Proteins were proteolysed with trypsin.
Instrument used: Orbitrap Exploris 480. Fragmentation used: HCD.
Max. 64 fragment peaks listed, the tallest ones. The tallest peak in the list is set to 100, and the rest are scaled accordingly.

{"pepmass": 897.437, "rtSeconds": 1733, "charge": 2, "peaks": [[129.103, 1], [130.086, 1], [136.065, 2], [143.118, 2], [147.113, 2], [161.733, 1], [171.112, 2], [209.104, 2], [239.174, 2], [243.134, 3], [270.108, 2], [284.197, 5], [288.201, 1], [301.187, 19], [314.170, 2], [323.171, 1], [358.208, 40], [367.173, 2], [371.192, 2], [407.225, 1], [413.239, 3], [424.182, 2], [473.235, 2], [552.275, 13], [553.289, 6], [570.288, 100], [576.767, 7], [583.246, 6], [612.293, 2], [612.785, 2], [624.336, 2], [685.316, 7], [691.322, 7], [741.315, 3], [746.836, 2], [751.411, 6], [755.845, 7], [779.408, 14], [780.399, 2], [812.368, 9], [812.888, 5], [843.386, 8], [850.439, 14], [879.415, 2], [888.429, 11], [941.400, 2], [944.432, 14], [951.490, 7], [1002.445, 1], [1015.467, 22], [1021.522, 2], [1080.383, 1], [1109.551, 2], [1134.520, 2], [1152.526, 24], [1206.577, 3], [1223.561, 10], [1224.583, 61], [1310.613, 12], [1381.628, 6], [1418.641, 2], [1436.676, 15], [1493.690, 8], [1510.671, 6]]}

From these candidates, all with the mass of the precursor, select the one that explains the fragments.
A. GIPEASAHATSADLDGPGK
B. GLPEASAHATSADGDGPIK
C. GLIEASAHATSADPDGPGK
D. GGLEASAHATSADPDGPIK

C fits best. In terms of matched b and y ions, the counts are 8 for A, 3 for B, 27 for C and 1 for D.

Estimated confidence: near certain
Matched peaks: 147.113 y1 | 301.187 y3 | 358.208 y4 | 473.235 y5 | 570.288 y6 | 685.316 y7 | 843.386 y9 | 944.432 y10 | 1015.467 y11 | 1152.526 y12 | 576.767 y12 2+ | 1223.561 y13 | 612.293 y13 2+ | 1381.628 y15 | 691.322 y15 2+ | 1510.671 y16 | 755.845 y16 2+ | 171.112 b2 | 284.197 b3 | 413.239 b4 | 779.408 b8 | 850.439 b9 | 951.490 b10 | 1109.551 b12 | 1224.583 b13 | 1436.676 b15 | 1493.690 b16 | 129.103 y1-H2O | 130.086 y1-NH3 | 552.275 y6-H2O | 1134.520 y12-H2O | 746.836 y16-H2O 2+ | 624.336 b7-H2O | 1206.577 b13-H2O | 1418.641 b15-H2O | 143.118 a2 | 751.411 a8 | 888.429 parent-H2O 2+ | 209.104 AH internal | 243.134 IE internal | 270.108 PDG internal | 314.170 IEA internal | 367.173 ASAH internal | 424.182 PDGPG internal